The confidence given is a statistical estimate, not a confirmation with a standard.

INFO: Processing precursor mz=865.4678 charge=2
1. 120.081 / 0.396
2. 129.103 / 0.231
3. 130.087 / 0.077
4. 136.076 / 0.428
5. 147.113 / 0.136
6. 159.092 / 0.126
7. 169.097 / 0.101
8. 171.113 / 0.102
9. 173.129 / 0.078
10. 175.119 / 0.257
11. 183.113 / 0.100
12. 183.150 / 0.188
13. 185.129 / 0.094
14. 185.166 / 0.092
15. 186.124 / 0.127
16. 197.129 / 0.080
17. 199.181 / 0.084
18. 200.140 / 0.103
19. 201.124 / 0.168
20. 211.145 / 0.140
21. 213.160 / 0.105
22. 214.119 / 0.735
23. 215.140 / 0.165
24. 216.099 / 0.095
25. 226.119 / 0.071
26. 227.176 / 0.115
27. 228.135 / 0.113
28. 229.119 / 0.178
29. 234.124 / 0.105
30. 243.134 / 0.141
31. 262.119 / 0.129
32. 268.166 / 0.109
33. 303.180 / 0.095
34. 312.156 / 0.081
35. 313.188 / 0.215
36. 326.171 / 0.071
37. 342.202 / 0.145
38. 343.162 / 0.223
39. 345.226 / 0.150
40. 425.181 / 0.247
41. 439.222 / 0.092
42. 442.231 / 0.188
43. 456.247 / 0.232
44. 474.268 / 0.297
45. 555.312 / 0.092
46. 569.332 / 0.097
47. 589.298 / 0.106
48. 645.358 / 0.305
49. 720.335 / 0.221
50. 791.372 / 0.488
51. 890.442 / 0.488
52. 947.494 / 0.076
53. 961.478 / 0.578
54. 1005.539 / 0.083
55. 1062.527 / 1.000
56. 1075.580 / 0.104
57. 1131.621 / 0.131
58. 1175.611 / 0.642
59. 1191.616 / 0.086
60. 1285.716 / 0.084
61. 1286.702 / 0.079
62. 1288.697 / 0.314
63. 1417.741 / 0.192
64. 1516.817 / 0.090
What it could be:
1. VNVELLTAVAMDEGLR (confidence 99%)
Intensity explained: 63%; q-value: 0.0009; Observed mass: 1728.921 Da; Stretches of unproven order: V1-N2, G14-L15
Fragment annotation: 171.113 is internal-AV, 175.119 is y1, 186.124 is a2, 197.129 is internal-LT-H2O, 199.181 is internal-LL-CO, 201.124 is internal-VE-CO, 214.119 is b2, 215.140 is internal-LT, 227.176 is internal-LL, 229.119 is internal-VE, 243.134 is internal-EL, 313.188 is b3, 342.202 is internal-VEL, 343.162 is internal-NVE, 345.226 is y3, 442.231 is b4, 456.247 is internal-NVEL, 474.268 is y4, 555.312 is b5, 589.298 is y5, 720.335 is y6, 791.372 is y7, 890.442 is y8, 961.478 is y9, 1062.527 is y10, 1175.611 is y11, 1288.697 is y12, 1417.741 is y13, 1516.817 is y14

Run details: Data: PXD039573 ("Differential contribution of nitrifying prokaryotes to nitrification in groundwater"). Conditions of this sample: material: groundwater filter biomass (0.2 µm); setting: karstic carbonate rock aquifer groundwater; extract: phenol-chloroform protein extract, in-gel tryptic digest. Protease used: trypsin. Precursors were fragmented using HCD; instrument: Q Exactive HF.